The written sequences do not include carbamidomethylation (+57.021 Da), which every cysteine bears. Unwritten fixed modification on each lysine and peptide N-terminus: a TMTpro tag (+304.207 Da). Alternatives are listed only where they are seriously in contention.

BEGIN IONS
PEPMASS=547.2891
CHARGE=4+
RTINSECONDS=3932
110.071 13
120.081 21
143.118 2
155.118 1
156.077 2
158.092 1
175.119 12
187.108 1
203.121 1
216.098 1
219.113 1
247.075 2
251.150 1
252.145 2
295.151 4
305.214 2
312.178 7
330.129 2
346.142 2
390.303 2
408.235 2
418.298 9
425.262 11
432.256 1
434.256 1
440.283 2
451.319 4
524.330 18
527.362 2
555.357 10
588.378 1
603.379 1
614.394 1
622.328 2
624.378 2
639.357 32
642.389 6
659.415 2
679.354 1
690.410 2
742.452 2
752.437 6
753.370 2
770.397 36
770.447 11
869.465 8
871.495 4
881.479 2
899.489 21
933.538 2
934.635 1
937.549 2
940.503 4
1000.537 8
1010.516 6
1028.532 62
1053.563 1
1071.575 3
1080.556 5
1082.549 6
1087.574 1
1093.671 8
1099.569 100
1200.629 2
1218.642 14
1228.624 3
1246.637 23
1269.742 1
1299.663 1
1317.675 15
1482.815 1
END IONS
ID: IHSQEEAFAVMDVLHR
Probability correct: 99%
Precursor mass error: -0.1 ppm
Matched intensity: 91%
Bonds covered: 15 of 15
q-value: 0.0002
Measured neutral mass: 2185.127 Da
Order not shown by the fragments: none
Peak labels: 110.071 is imm. H | 120.081 is imm. F | 158.092 is y1-17 | 175.119 is y1 | 216.098 is int. SQ | 219.113 is int. AF | 247.075 is int. MD | 251.150 is int. LH | 295.151 is y2-17 | 305.214 is intact tag | 312.178 is y2 | 330.129 is int. EEA | 346.142 is int. VMD | 390.303 is a1 | 408.235 is y3-17 | 418.298 is b1 | 425.262 is y3 | 524.330 is y4 | 527.362 is a2 | 555.357 is b2 | 614.394 is a3 | 622.328 is y5-17 | 624.378 is b3-18 | 639.357 is y5 | 642.389 is b3 | 742.452 is a4 | 752.437 is b4-18 | 753.370 is y6-17 | 770.397 is y6 | 770.447 is b4 | 869.465 is y7 | 871.495 is a5 | 881.479 is b5-18 | 899.489 is b5 | 940.503 is y8 | 1000.537 is a6 | 1010.516 is b6-18 | 1028.532 is b6 | 1071.575 is a7 | 1082.549 is b7-17 | 1087.574 is y9 | 1099.569 is b7 | 1218.642 is a8 | 1228.624 is b8-18 | 1246.637 is b8 | 1299.663 is b9-18 | 1317.675 is b9

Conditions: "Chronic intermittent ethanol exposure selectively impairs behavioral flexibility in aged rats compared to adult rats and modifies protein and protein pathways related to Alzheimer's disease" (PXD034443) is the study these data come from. Organism(s): Rattus norvegicus. Sample conditions: material: hippocampus; time: aged (70 weeks old at start); tmt mix: ethanol gavage and water gavage rats; fraction: 23. Digested with trypsin. The instrument was Q Exactive HF.